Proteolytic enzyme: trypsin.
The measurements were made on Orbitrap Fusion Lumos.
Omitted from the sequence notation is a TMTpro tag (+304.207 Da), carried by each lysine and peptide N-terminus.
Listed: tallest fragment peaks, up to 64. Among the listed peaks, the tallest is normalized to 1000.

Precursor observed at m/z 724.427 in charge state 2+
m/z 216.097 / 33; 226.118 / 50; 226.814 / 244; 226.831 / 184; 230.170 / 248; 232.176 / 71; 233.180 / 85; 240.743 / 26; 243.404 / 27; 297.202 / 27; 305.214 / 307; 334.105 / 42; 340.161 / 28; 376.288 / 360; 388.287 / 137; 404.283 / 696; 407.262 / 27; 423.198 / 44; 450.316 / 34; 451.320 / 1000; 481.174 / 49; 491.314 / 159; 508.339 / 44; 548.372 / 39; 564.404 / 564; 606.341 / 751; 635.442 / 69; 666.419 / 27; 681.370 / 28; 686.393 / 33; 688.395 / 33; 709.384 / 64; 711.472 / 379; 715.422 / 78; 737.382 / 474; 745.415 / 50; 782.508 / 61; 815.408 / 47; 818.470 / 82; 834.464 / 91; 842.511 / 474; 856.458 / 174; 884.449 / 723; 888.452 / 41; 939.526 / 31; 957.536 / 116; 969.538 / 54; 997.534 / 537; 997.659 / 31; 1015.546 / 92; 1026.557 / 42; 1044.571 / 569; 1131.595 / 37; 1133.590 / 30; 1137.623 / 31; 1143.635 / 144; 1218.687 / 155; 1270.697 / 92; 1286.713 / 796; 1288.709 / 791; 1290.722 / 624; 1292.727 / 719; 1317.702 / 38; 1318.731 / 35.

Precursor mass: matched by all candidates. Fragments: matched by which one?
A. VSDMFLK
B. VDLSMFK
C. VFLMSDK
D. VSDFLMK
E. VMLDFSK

(A)
Match counts for b and y ions: 12 for A, 4 for B, 4 for C, 8 for D and 4 for E.

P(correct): 99%
Peak annotations:
451.320,y1
606.341,b3
884.449,b5
404.283,b1
1044.571,y6
564.404,y2
997.534,b6
737.382,b4
842.511,y4
711.472,y3
376.288,a1
305.214,whole tag
856.458,a5
491.314,b2
957.536,y5
715.422,precursor-H2O^2
709.384,a4
969.538,a6
481.174,SDMF internal
1026.557,y6-H2O
334.105,SDM internal
939.526,y5-H2O